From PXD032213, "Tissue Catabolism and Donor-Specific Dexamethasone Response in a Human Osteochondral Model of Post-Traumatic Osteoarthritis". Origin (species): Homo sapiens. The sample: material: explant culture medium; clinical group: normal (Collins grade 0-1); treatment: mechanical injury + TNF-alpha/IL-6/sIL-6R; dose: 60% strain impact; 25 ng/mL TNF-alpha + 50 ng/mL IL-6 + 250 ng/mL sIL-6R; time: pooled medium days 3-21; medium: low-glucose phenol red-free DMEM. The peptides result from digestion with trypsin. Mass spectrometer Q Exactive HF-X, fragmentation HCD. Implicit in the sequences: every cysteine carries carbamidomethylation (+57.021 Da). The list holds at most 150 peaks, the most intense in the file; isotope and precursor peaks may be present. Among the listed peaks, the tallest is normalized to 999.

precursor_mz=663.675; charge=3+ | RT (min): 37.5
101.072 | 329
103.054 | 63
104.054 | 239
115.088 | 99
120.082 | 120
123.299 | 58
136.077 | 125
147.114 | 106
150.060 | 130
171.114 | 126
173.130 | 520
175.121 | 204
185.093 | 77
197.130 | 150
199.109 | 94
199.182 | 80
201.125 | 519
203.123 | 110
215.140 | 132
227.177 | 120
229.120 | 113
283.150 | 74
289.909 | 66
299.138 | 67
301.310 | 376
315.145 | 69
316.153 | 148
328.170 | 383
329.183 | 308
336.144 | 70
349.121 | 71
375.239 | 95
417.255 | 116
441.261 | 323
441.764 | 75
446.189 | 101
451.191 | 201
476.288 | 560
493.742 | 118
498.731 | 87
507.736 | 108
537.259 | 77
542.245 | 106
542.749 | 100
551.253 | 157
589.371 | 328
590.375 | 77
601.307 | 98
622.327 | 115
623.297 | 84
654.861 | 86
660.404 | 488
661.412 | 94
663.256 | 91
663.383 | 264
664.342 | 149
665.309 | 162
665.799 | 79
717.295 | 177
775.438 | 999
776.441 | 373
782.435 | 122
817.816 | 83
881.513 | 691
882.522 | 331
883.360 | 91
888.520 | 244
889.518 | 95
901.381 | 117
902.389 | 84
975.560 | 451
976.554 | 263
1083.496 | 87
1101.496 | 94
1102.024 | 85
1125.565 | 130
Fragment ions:
* 175.121 = y1
* 375.239 = y3
* 476.288 = y4
* 589.371 = y5
* 660.404 = y6
* 775.438 = y7
* 888.520 = y8
* 975.560 = y9
* 199.109 = b2
* 717.295 = b6
* 901.381 = b8
* 451.191 = b8^2
* 507.736 = b9^2
* 1101.496 = b10
* 551.253 = b10^2
* 665.309 = b12^2
* 883.360 = b8-H2O
* 498.731 = b9-H2O^2
* 1083.496 = b10-H2O
* 542.245 = b10-H2O^2
* 171.114 = a2
* 173.130 = int(SL-CO)
* 185.093 = int(PS)
* 197.130 = int(IT-H2O)
* 201.125 = int(SL)
* 215.140 = int(IT)
* 229.120 = int(LD)
* 316.153 = int(SLD)
* 542.749 = b10-H2O^2 M+1
* 590.375 = y5 M+1
* 661.412 = y6 M+1
* 776.441 = y7 M+1
* 889.518 = y8 M+1
* 902.389 = b8 M+1
* 976.554 = y9 M+1
Leading candidate: TPDKCDPSLSLDAITSLR - very high
Mods: only the fixed ones; Monoisotopic mass: 1987.9885 Da; Bond coverage: 11 of 17; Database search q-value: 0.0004; From protein: Collagenase 3 (MMP13, P45452); Location: 280-297; Protein's organism: Homo sapiens; Residues the ladder does not order: T1-P2, D3-D6, P7-S8, S16-L17